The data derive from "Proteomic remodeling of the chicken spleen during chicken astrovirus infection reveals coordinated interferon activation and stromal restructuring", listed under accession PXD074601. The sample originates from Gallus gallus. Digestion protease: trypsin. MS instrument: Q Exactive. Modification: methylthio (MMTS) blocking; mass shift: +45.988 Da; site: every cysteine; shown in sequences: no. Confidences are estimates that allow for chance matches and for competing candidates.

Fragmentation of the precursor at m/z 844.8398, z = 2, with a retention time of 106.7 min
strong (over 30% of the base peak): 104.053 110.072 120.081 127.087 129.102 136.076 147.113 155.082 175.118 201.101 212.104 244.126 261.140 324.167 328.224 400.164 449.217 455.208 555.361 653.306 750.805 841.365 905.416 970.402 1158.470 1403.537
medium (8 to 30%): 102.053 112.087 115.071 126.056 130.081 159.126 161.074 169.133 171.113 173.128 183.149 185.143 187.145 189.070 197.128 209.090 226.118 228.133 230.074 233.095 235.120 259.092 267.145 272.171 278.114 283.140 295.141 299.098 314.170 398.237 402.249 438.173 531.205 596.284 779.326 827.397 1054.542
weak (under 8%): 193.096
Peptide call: MGPGGMGMEGMGFGMNK
Confidence: 99%
Alternative assignments: none close
Precursor mass error: +0.1 ppm; Share of listed intensity explained: 51%; Backbone bonds with an ion: 11 of 16; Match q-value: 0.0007; From protein: Heterogeneous nuclear ribonucleoprotein M (HNRNPM, A0A8V1AIA0); Protein's organism: Gallus gallus; Neutral mass: 1687.665 Da; Specificity: one end was not made by the enzyme; Order not shown by the fragments: G7-M8, G10-M11, G14-N16
Peaks accounted for: 104.053 -> Imm-M; 120.081 -> Imm-F; 127.087 -> int(GP-28); 129.102 -> y(1)-18; 147.113 -> y(1); 155.082 -> int(GP); 161.074 -> a(2); 189.070 -> b(2); 212.104 -> int(GPG); 244.126 -> y(2)-17; 400.164 -> b(5); 449.217 -> y(4); 531.205 -> b(6); 596.284 -> y(5); 653.306 -> y(6); 750.805 -> y(15)^2; 779.326 -> y(16)^2; 841.365 -> y(8); 970.402 -> y(9); 1158.470 -> y(11); 1403.537 -> y(14)